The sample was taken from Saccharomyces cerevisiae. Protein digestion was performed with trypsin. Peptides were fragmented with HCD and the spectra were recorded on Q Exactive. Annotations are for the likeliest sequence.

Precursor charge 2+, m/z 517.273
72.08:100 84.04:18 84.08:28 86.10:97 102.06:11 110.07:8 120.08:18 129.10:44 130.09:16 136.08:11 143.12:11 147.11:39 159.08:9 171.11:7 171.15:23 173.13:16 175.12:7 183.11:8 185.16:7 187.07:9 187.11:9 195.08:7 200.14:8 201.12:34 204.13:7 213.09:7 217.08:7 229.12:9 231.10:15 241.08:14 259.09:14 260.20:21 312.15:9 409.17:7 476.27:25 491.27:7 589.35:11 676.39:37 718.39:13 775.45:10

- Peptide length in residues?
  Peptide length = 9 residues.

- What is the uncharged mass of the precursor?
  1032.531 Da; that is (m/z − 1.00728) times 2.

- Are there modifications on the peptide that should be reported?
  No.

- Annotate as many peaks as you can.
  147.11 y1, 260.20 y2, 476.27 y4, 589.35 y5, 676.39 y6, 775.45 y7, 259.09 b2, 129.10 y1-18, 130.09 y1-17, 241.08 b2-18, 102.06 a1, 231.10 a2, 173.13 SI-28 internal, 183.11 SI-18 internal, 187.11 VS internal, 201.12 SI internal, 217.08 SE internal, 229.12 EV internal, 72.08 immonium V, 84.04 immonium E-18, 84.08 immonium K-17, 86.10 immonium L/I

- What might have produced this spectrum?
  #1 EEVSISELK | 0.99

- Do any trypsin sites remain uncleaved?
  None.

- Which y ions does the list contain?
  y1, y2, y4, y5, y6 and y7.

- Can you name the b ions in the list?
  b2.